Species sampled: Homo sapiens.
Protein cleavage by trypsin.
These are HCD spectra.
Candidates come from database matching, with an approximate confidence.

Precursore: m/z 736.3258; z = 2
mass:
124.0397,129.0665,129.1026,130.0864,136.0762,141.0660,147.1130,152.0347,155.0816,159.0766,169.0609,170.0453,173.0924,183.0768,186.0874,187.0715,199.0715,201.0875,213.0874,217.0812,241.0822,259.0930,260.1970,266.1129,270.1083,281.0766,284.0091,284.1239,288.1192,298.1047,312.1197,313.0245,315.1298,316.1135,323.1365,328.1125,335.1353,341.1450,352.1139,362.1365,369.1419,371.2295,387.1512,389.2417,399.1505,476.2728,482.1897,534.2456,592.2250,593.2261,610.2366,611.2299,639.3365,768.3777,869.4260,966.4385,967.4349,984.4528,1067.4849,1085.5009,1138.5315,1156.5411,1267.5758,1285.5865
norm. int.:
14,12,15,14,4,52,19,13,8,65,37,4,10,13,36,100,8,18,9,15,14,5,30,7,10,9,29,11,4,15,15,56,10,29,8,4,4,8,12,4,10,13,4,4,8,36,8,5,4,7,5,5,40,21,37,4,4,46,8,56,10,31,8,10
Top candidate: GQ[Deamidated]EATDTEYSEIK
Estimated confidence: 0.99
Calculated mass: 1470.6362 Da | Error: +0.6 ppm | Protein match: Sialic acid-binding Ig-like lectin 9 (SIGLEC9, Q9Y336)
Peak identities: 187.0715 b2, 159.0766 a2, 1085.5009 y9, 984.4528 y8, 639.3365 y5, 869.4260 y7, 169.0609 b2-H2O, 476.2728 y4, 1156.5411 y10, 260.1970 y2, 316.1135 b3, 768.3777 y6, 147.1130 y1, 201.0875 int(EA), 129.1026 y1-H2O, 298.1047 b3-H2O, 217.0812 int(TD), 130.0864 y1-NH3, 241.0822 int(Q[Deamidated]E-H2O), 371.2295 y3-H2O, 183.0768 int(EA-H2O), 369.1419 b4-H2O, 1285.5865 y11, 173.0924 int(AT), 1138.5315 y10-H2O, 199.0715 int(TD-H2O), 1267.5758 y11-H2O, 1067.4849 y9-H2O, 155.0816 int(AT-H2O), 259.0930 int(Q[Deamidated]E), 534.2456 y9-H2O++, 170.0453 b2-NH3, 136.0762 Y immonium, 967.4349 y8-NH3, 966.4385 y8-H2O, 389.2417 y3, 387.1512 b4, 288.1192 a3